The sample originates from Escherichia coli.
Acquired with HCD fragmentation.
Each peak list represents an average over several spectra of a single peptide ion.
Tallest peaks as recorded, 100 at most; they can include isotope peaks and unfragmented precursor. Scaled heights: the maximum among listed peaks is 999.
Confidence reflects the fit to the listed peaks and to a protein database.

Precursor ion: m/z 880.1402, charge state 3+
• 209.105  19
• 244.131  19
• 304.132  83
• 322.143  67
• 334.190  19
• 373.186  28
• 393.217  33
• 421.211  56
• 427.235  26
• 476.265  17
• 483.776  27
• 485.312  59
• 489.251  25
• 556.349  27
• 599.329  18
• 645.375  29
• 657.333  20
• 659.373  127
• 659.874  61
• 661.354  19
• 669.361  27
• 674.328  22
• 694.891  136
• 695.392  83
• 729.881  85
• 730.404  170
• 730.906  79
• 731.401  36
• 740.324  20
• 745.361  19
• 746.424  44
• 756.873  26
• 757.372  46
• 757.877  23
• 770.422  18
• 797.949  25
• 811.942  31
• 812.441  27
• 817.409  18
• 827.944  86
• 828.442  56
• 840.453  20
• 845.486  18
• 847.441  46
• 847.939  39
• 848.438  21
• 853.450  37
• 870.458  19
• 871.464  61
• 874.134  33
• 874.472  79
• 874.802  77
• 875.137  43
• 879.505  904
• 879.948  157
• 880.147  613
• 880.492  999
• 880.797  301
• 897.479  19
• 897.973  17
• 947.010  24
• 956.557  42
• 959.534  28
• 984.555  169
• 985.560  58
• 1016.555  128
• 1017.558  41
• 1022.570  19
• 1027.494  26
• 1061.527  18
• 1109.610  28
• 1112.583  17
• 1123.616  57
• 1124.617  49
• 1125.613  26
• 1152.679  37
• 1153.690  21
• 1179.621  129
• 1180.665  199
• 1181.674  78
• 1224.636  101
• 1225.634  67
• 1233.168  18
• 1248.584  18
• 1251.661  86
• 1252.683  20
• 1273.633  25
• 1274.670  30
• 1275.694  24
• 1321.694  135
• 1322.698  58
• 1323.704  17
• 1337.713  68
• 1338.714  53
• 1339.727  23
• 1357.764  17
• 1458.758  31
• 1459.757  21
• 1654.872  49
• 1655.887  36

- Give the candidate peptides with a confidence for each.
  RTDNGLLTIPVHAAYGNVSNEIKR (confidence 0.99)

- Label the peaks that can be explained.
  209.105 → internal HA
334.190 → internal PVH
373.186 → b3
427.235 → b8-H2O^2+
476.265 → internal PVHAA
483.776 → b9-H2O^2+
657.333 → b6
661.354 → y12^2+
694.891 → b13^2+
695.392 → b13^2+ 13C
729.881 → y13^2+
730.404 → b14^2+
730.906 → b14^2+ 13C
731.401 → b14^2+ 13C2
746.424 → y6
770.422 → b7
811.942 → b15^2+
812.441 → b15^2+ 13C
827.944 → y15^2+
828.442 → y15^2+ 13C
840.453 → b16^2+
845.486 → y7
871.464 → b8
874.472 → precursor-NH3^3+
874.802 → precursor-NH3^3+ 13C
875.137 → precursor-NH3^3+ 13C2
880.147 → precursor^3+
880.492 → precursor^3+ 13C
897.479 → b17^2+
897.973 → b17^2+ 13C
947.010 → b18^2+
956.557 → a9
959.534 → y8
984.555 → b9
985.560 → b9 13C
1016.555 → y9
1017.558 → y9 13C
1179.621 → y10
1321.694 → y12
1322.698 → y12 13C
1323.704 → y12 13C2
1458.758 → y13
1459.757 → y13 13C
1654.872 → y15
1655.887 → y15 13C